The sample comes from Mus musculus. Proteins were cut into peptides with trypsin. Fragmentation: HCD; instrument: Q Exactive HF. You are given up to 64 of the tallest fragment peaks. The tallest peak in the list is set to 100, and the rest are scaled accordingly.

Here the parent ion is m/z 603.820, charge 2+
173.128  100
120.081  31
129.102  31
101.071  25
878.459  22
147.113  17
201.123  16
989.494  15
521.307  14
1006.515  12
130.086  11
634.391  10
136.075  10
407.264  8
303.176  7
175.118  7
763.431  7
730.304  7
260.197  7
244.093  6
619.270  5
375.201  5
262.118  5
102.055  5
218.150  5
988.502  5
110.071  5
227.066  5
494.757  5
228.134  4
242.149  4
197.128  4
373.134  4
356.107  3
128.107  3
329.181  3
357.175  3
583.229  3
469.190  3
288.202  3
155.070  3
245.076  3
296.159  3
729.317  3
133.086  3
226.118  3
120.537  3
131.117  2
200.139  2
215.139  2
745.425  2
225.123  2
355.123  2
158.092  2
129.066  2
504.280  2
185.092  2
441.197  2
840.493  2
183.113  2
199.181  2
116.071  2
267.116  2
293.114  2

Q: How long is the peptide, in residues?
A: Number of residues: 10.

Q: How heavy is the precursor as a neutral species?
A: From (m/z − 1.00728) × 2 we get 1205.625 Da.

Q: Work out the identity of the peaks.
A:
147.113	y1
260.197	y2
407.264	y3
521.307	y4
634.391	y5
763.431	y6
878.459	y7
1006.515	y8
201.123	b2
329.181	b3
129.102	y1-H2O
130.086	y1-NH3
504.280	y4-NH3
745.425	y6-H2O
988.502	y8-H2O
989.494	y8-NH3
494.757	y8-H2O²⁺
183.113	b2-H2O
173.128	a2
200.139	int. IN-CO
227.066	int. DE-H2O
228.134	int. IN
242.149	int. LQ
244.093	int. QD
245.076	int. DE
262.118	int. NF
355.123	int. QDE-H2O
357.175	int. LQD
373.134	int. QDE
375.201	int. INF
101.071	Q immonium
102.055	E immonium
120.081	F immonium

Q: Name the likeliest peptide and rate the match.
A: SLQDEINFLK
Confidence: 99%
Not ruled out: none

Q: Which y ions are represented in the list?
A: y1, y2, y3, y4, y5, y6, y7 and y8.

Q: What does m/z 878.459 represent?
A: The annotation at m/z 878.459 is y7, which stands for the last 7 residues (DEINFLK), charge 1+.

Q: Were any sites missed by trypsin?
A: None were missed.